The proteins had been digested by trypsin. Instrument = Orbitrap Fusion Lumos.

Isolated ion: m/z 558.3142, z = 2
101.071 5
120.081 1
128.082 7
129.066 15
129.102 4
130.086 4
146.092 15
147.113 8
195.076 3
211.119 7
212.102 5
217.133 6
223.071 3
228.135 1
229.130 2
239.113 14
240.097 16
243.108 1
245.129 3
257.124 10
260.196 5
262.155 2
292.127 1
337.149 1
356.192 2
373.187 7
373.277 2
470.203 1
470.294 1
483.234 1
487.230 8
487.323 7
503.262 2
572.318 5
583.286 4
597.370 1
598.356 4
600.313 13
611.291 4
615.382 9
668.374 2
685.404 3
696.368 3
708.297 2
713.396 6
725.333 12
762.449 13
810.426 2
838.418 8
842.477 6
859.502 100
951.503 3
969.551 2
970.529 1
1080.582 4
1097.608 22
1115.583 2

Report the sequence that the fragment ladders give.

A neutral mass of 1114.614 Da follows from the precursor at m/z 558.3142 with charge 2+.

The y-ion series, read from the C-terminus, with a start of 19.018 (water plus a proton):
y1 147.113: +128.095 = K
y2 260.196: +113.083 = L/I
y3 373.277: +113.081 = L/I
y4 487.323: +114.046 = N
y5 615.382: +128.059 = Q
y6 762.449: +147.067 = F
y7 859.502: +97.053 = P
From the final y ion to the full peptide (MH+): 256.12 = maybe Q + Q

These singly charged ions give only part of the sequence: [gap 256.12]PFQNLLK. Read L as L or I.

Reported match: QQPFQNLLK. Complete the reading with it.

- QQ: calculated 256.117, observed 256.12
Its calculated mass is 1114.613 Da, and the precursor gives 1114.614.

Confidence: 99%
Annotation:
- 859.502: y7
- 240.097: b2-NH3
- 239.113: b2-H2O
- 600.313: internal PFQNL
- 762.449: y6
- 725.333: b6-H2O
- 257.124: b2
- 615.382: y5
- 147.113: y1
- 487.230: internal PFQN
- 838.418: b7-H2O
- 373.187: internal QPF
- 487.323: y4
- 842.477: y7-NH3
- 217.133: internal PF-CO
- 713.396: internal PFQNLL
- 101.071: a1
- 260.196: y2
- 130.086: y1-NH3
- 129.102: y1-H2O
- 611.291: b5-H2O
- 598.356: y5-NH3
- 951.503: b8-H2O
- 245.129: internal PF
- 356.192: internal QNL
- 373.277: y3
- 229.130: a2
- 503.262: internal FQNL
- 243.108: internal QN
- 970.529: y8-NH3
- 483.234: b4-H2O
- 337.149: b3-NH3
- 120.081: imm. F
- 470.294: y4-NH3
- 228.135: internal NL